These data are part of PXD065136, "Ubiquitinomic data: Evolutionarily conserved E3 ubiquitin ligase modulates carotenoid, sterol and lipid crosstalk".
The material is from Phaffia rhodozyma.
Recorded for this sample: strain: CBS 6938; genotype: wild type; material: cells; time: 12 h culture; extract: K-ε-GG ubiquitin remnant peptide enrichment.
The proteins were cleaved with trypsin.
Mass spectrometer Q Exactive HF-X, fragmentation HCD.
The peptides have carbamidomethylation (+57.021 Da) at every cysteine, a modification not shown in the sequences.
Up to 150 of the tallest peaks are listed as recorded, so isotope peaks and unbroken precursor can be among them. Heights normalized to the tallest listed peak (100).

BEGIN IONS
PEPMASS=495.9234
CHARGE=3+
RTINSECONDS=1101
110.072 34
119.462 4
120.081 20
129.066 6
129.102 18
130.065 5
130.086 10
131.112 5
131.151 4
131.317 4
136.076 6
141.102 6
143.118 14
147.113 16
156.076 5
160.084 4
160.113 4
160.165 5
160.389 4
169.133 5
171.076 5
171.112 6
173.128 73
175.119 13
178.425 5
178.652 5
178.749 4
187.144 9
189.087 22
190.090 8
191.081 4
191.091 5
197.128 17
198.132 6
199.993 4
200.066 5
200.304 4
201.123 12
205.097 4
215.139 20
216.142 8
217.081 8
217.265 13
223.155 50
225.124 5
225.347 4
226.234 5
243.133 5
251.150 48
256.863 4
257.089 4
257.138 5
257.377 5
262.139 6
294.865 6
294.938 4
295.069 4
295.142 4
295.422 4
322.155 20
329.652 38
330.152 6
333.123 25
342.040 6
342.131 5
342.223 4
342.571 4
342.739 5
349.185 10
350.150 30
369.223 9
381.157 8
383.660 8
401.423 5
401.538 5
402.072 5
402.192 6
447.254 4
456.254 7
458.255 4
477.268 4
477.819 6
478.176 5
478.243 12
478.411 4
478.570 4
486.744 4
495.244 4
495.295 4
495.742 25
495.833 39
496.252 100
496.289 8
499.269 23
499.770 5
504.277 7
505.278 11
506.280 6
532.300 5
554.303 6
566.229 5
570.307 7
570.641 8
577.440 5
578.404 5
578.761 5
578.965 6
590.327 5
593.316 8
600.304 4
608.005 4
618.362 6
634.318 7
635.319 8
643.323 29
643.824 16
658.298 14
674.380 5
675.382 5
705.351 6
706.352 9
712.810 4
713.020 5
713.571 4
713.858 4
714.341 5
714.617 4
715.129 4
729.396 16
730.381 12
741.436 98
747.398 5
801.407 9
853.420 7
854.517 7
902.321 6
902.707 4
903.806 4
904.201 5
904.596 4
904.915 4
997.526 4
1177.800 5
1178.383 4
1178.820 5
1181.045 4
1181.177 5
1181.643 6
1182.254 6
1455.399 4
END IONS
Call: SISSNPVAHHSPPR - 99%
Chemical formula: C63H100N22O20; Backbone bonds with an ion: 8 of 13; Protein's organism: Phaffia rhodozyma; Neutral mass: 1484.748 Da
Peak identities: y1 = 175.119 | y3 = 369.223 | y4 = 456.254 | y5 = 593.316 | y6 = 730.381 | y7 = 801.407 | y9 = 997.526 | y9(2+) = 499.269 | y12(2+) = 643.323 | b2 = 201.123 | y12-H2O(2+) = 634.318 | a2 = 173.128 | imm(H) = 110.072 | y9(2+) 13C = 499.770 | y12(2+) 13C = 643.824